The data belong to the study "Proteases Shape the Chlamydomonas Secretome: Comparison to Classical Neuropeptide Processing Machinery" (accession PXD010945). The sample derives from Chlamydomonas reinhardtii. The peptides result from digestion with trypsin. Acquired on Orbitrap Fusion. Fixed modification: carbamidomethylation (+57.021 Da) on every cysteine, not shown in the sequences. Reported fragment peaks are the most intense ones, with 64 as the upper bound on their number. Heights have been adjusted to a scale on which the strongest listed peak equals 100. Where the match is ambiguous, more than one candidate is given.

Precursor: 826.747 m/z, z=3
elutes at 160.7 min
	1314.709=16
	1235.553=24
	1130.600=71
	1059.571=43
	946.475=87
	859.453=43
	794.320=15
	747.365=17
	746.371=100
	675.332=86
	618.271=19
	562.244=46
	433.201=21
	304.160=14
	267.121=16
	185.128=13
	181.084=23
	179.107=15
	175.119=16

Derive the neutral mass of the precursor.
The m/z less the proton mass (1.00728), all multiplied by 3, is 2477.219 Da.

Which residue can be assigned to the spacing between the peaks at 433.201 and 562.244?
Peak-to-peak difference 129.043; matches glutamate (E), residue mass 129.043.

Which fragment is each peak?
175.119 → y1 +R
304.160 → y2 +E
433.201 → y3 +E
562.244 → y4 +E
675.332 → y5 +L
746.371 → y6 +A
859.453 → y7 +L
946.475 → y8 +S
1059.571 → y9 +L
1130.600 → y10 +A
1314.709 → y12 +AI
794.320 → b7
1235.553 → b11
185.128 → int(LA)

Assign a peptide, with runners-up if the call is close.
YDSELADIEQAIALSLALEEER (99%)

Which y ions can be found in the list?
y1, y2, y3, y4, y5, y6, y7, y8, y9, y10 and y12.

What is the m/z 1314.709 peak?
It is y12 at m/z 1314.709: the last 12 residues (AIALSLALEEER), charge 1+.

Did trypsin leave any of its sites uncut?
None were missed.

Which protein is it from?
Cilia- and flagella-associated protein 36 (CHLRE_09g395250v5, A0A2K3DD80), residues 192 to 213.